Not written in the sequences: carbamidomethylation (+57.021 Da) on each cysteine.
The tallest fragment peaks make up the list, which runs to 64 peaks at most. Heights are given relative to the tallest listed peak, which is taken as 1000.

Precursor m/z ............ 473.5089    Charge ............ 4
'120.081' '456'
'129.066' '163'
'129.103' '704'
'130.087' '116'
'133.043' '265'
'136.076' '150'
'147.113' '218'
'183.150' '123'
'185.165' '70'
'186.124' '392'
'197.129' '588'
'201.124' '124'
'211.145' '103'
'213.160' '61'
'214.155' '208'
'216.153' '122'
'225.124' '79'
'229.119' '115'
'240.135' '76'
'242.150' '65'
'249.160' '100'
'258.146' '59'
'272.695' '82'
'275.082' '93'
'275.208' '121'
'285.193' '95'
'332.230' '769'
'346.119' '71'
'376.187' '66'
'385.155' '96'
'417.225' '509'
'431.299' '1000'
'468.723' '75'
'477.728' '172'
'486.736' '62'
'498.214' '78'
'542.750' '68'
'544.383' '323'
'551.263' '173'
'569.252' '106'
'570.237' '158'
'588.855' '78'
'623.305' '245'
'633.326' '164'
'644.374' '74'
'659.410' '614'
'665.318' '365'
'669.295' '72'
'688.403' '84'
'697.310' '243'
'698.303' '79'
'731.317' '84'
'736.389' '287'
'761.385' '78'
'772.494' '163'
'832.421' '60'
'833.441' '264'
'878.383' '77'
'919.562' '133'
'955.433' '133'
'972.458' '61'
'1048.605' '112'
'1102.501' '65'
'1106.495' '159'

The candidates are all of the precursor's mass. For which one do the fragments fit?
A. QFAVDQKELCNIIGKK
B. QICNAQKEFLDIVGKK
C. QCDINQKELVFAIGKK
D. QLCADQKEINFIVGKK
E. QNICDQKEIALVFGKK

Option B, QICNAQKEFLDIVGKK.

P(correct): 0.99
Ion assignments:
y1: 147.113
y2: 275.208
y3: 332.230
y4: 431.299
y4²⁺: 216.153
y5: 544.383
y5²⁺: 272.695
y6: 659.410
y7: 772.494
y8: 919.562
y9: 1048.605
y10²⁺: 588.855
y12²⁺: 688.403
b2: 242.150
b8: 972.458
b8²⁺: 486.736
y1-H2O: 129.103
y1-NH3: 130.087
y11-NH3²⁺: 644.374
b2-NH3: 225.124
b3-NH3: 385.155
b4-H2O: 498.214
b5-H2O: 569.252
b5-NH3: 570.237
b6-H2O: 697.310
b8-NH3: 955.433
b8-H2O²⁺: 477.728
b9-NH3: 1102.501
b9-H2O²⁺: 551.263
b11-H2O²⁺: 665.318
a2: 214.155
int. IV-CO: 185.165
int. GK: 186.124
int. LD-CO: 201.124
int. IV: 213.160
int. LD: 229.119
int. KE-H2O: 240.135
int. KE: 258.146
int. CN: 275.082
int. VGK: 285.193
int. CNA: 346.119
int. FLD: 376.187
immonium F: 120.081
immonium C(cam): 133.043
b6-H2O isotope: 698.303